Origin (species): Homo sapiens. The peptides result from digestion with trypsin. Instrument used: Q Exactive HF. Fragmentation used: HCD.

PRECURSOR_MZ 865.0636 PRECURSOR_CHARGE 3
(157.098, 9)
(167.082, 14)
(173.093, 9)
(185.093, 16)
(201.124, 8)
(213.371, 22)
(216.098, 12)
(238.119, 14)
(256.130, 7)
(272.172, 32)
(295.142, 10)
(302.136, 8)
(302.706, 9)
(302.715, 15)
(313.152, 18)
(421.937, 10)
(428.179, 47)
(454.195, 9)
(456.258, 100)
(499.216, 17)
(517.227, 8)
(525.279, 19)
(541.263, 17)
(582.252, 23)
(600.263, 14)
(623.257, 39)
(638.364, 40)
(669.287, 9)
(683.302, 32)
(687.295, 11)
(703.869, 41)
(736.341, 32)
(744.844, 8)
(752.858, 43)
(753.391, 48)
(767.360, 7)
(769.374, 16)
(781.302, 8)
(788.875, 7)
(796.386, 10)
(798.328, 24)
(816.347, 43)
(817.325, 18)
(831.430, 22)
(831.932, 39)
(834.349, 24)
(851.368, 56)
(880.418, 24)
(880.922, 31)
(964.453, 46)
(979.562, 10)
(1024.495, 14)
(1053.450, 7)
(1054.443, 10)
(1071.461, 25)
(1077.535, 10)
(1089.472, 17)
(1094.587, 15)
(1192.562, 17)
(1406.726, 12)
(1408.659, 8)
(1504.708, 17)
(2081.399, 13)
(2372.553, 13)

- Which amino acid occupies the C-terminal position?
  R = arginine.

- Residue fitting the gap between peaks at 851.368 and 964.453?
  The spacing comes out at 113.085. That corresponds to leucine or isoleucine (L/I), residue mass 113.084.

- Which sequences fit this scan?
  1) EATNTTSEPSAPSQDLLDLS[+79.9663]PSPR 98%

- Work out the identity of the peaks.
  157.098 (PS-CO internal), 167.082 (PS-H2O internal), 173.093 (a2), 185.093 (PS internal), 216.098 (TN internal), 238.119 (PSA-H2O internal), 256.130 (PSA internal), 272.172 (y2), 295.142 (PSQ-H2O internal), 302.136 (b3), 313.152 (PSQ internal), 428.179 (PSQD internal), 456.258 (y4), 499.216 (b5-H2O), 517.227 (b5), 525.279 (y5-H3PO4), 541.263 (PSQDL internal), 600.263 (b6-H2O), 623.257 (y5), 638.364 (y6-H3PO4), 687.295 (b7-H2O), 703.869 (y13-H3PO4 2+), 736.341 (y6), 752.858 (y13 2+), 753.391 (y7-H3PO4), 816.347 (b8-H2O), 817.325 (b8-NH3), 831.430 (y16-H3PO4 2+), 831.932 (y16-H3PO4 2+ M+1), 834.349 (b8), 851.368 (y7), 880.418 (y16 2+), 880.922 (y16 2+ M+1), 964.453 (y8), 979.562 (y9-H3PO4), 1071.461 (b11-H2O), 1077.535 (y9), 1089.472 (b11), 1094.587 (y10-H3PO4), 1192.562 (y10), 1406.726 (y13-H3PO4), 1504.708 (y13)

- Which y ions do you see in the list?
  y2, y4, y5, y6, y7, y8, y9, y10, y13 and y16.

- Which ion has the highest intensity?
  It is y4 at m/z 456.258: the last 4 residues (PSPR), charge 1+.